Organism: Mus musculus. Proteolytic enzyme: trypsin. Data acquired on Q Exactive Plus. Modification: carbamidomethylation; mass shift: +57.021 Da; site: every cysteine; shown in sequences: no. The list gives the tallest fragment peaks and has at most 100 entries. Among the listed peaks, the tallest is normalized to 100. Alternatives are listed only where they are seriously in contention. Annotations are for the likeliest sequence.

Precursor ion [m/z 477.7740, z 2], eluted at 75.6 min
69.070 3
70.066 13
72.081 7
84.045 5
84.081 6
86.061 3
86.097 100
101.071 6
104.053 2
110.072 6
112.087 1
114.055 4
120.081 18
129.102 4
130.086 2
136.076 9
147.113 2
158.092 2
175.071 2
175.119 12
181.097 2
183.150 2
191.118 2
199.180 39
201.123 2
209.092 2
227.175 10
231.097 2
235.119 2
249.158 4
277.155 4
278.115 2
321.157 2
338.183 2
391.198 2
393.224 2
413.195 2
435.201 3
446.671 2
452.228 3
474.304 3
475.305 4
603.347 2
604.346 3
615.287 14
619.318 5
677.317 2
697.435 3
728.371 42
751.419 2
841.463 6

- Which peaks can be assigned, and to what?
  175.119 -> y1 | 338.183 -> y2 | 452.228 -> y3 | 615.287 -> y4 | 728.371 -> y5 | 841.463 -> y6 | 227.175 -> b2 | 158.092 -> y1-NH3 | 321.157 -> y2-NH3 | 435.201 -> y3-NH3 | 199.180 -> a2 | 249.158 -> LY-CO internal | 277.155 -> LY internal | 278.115 -> YN internal | 391.198 -> LYN internal | 86.097 -> imm(L/I) | 112.087 -> imm(R-NH3) | 136.076 -> imm(Y)

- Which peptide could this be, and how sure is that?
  {"IILYNYR": "almost certain, 99%"}

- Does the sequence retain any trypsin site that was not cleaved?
  There are none.